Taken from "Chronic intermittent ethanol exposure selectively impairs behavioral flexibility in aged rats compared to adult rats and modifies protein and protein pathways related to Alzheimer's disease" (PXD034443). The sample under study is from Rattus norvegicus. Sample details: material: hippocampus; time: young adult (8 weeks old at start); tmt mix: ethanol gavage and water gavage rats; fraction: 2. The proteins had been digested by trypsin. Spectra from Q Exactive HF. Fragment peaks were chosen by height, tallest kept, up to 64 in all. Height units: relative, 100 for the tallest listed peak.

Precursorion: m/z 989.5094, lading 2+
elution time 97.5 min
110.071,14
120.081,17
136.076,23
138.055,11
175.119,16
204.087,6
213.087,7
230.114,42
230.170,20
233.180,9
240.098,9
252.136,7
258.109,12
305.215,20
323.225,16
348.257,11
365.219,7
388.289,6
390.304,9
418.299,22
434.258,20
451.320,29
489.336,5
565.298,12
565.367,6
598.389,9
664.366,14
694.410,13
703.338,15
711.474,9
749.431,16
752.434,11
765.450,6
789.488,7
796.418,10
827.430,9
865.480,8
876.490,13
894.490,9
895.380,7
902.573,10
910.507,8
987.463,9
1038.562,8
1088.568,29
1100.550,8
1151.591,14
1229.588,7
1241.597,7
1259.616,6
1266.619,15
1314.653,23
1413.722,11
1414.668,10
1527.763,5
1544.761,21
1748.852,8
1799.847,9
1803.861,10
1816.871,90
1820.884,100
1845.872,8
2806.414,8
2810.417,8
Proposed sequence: [TMTpro]-EMVYC[Carbamidomethyl]LEQGLIYR
Confidence: 0.99
Formula: C82[13C]7H141N19[15N]2O25S2; Intensity explained: 25%; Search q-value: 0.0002; Protein match: Tuberin (Tsc2, P49816); Position in protein: 787-799; Species: Rattus norvegicus; Precursor neutral mass: 1977.004 Da
Assignments:
- y10, 1314.65
- imm Y, 136.08
- y12, 1544.76
- tag ion, 305.22
- b1, 434.26
- y6, 749.43
- y1, 175.12
- y9, 1151.59
- b3, 664.37
- b2, 565.30
- y11, 1413.72
- b9, 1414.67
- b4, 827.43
- b5, 987.46
- b6, 1100.55
- b7, 1229.59
- b10, 1527.76